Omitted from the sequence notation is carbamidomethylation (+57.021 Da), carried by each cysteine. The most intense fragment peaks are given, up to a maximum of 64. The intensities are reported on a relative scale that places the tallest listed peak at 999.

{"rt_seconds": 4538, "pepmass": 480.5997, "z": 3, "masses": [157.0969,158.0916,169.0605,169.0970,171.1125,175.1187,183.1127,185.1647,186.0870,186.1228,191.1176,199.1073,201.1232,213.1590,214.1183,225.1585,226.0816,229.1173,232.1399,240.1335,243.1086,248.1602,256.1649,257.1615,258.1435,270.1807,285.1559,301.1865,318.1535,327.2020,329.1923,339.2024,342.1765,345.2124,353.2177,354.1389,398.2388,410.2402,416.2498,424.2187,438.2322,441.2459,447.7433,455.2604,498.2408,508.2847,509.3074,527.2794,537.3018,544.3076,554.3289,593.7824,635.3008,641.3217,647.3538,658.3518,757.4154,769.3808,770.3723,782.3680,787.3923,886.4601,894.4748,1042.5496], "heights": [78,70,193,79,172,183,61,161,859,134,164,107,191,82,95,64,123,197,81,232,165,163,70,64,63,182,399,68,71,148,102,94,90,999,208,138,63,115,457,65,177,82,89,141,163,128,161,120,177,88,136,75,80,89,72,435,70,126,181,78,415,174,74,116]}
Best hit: ANVIGVVENQAPTK 99%
Modified residues: none
Formula: C62H106N18O21
Theoretical neutral mass: 1438.7780 Da
Precursor mass error: -0.5 ppm
Intensity explained: 71%
Bond coverage: 11 of 13
Order not fixed by the main ion series: A1-N2, T13-K14
Matched peaks: y3 (345.2124), b2 (186.0870), y4 (416.2498), y6 (658.3518), y7 (787.3923), b3 (285.1559), int(VE) (229.1173), b2-NH3 (169.0605), int(VE-CO) (201.1232), int(VIG) (270.1807), y7-NH3 (770.3723), b5-NH3 (438.2322), b6-NH3 (537.3018), y8 (886.4601), int(IG) (171.1125), int(NQ) (243.1086), y2 (248.1602), int(VI-CO) (185.1647), y3-H2O (327.2020), b5 (455.2604), b6 (554.3289), int(NV-CO) (186.1228), y7-H2O (769.3808), y5-NH3 (527.2794), y10 (1042.5496), int(PT) (199.1073), int(NV) (214.1183), y6-NH3 (641.3217), y5 (544.3076), int(VI) (213.1590), int(AP) (169.0970), int(GV) (157.0969), int(GVV) (256.1649), a2 (158.0916), a3 (257.1615), b4 (398.2388)

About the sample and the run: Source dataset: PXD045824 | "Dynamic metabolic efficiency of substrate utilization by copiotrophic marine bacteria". Species in the dataset: Alteromonas macleodii and Ruegeria pomeroyi DSS-3. Two copiotrophic marine bacteria, Ruegeria pomeroyi DSS-3 and Alteromonas macleodii MIT1002, were grown in batch culture on glucose, acetate, or both at equal carbon equivalents. Growth, uptake, respiration and gene and protein expression were followed through the growth cycle to understand determinants of bacterial growth and carbon use efficiency. Proteomes of biological triplicates were measured by label-free LC-MS/MS. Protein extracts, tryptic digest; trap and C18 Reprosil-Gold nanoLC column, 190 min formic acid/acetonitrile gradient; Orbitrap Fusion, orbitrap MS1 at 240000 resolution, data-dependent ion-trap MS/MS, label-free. The digest was prepared with trypsin. Spectra from Orbitrap Fusion.